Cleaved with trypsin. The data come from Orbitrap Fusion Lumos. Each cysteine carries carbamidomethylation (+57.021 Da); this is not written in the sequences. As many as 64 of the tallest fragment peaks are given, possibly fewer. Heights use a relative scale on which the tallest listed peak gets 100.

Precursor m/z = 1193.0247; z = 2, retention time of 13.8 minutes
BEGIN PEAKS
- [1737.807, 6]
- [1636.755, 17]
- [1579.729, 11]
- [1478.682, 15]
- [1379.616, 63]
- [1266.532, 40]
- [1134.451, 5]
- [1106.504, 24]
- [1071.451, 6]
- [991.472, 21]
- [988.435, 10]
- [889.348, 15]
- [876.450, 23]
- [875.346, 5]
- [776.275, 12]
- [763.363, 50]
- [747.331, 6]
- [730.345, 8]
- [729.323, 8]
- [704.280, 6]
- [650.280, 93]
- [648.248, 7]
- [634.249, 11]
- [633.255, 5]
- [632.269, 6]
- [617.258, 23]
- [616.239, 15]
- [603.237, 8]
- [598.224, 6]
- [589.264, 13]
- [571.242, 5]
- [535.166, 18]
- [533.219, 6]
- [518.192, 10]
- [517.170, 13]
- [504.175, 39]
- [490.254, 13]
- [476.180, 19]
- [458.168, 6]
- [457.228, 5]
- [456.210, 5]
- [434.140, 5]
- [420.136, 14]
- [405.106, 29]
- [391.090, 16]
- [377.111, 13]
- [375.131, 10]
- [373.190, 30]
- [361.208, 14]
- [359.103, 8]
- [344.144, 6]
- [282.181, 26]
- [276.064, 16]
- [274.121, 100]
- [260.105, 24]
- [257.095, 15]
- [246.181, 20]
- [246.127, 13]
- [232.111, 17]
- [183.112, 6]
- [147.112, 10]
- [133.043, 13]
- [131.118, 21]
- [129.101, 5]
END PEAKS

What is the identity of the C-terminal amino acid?
K, that is, lysine.

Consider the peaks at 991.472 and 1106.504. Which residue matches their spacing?
For a gap of 115.032, the match is aspartate (D), with residue mass 115.027.

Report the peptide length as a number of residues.
Its length is 20 residues.

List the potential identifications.
ICVCDTGTVLCDDIICEDVK
Certainty: 99%

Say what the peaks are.
y1-H2O at 129.101, imm. C(cam) at 133.043, y1 at 147.112, internal CV-CO at 232.111, a2 at 246.127, y2 at 246.181, internal CV at 260.105, b2 at 274.121, internal CD at 276.064, internal DDI at 344.144, internal CDT-H2O at 359.103, y3 at 361.208, b3 at 373.190, internal VCD at 375.131, internal CDT at 377.111, internal CDD at 391.090, internal CED at 405.106, internal CVC at 420.136, internal DDII at 457.228, internal VCDT at 476.180, y4 at 490.254, internal LCDD at 504.175, internal ICED at 518.192, b4 at 533.219, internal CVCD at 535.166, y5-H2O at 632.269, y5-NH3 at 633.255, b5 at 648.248, y5 at 650.280, y6 at 763.363, y7 at 876.450, b8-H2O at 889.348, y8 at 991.472, y9 at 1106.504, y10 at 1266.532, y11 at 1379.616, y12 at 1478.682, y13 at 1579.729, y14 at 1636.755, y15 at 1737.807

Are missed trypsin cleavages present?
Count: 0.